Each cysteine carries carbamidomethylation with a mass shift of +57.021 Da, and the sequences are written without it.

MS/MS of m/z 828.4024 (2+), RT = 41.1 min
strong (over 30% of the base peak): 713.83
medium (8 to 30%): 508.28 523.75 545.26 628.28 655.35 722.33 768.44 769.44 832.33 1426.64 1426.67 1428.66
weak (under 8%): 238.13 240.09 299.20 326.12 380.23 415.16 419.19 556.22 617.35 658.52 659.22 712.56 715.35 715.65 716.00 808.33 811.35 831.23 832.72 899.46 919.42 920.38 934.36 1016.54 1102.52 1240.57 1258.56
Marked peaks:
299.20,a3
508.28,y4
628.28,b6
655.35,y5
659.22,internal-PADDEM
713.83,y12^2
768.44,y6
899.46,y7
1258.56,y10
1426.67,y12
Candidate: TKPADDEMLFIYGR - 90%
Elemental formula: C74H114N18O23S; Precursor error: -7.4 ppm; Backbone bonds with an ion: 7 of 13; Neutral mass: 1654.790 Da

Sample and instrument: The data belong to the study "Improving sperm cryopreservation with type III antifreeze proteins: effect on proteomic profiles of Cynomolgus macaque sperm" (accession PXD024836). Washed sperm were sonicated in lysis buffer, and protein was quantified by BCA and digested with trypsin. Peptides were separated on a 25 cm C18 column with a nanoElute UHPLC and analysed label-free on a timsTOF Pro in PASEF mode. The sample: organism: Macaca fascicularis; material: sperm. Digested with trypsin. The peptides were measured on timsTOF Pro.